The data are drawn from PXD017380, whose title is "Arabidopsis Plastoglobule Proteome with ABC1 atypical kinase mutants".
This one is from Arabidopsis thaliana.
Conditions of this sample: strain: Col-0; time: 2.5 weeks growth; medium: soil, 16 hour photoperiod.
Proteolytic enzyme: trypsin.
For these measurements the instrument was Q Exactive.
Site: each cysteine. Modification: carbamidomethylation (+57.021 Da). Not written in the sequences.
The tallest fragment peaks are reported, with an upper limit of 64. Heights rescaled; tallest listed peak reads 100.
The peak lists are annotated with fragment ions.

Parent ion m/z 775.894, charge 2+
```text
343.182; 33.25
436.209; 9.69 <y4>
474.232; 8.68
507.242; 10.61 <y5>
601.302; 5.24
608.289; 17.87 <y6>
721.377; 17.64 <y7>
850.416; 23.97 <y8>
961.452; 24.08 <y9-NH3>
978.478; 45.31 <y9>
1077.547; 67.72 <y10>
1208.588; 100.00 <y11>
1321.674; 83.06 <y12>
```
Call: TQIMVQELTADSSK [0.99]
Chemical formula: C64H111N17O25S | Cleavages seen: 9 of 13 | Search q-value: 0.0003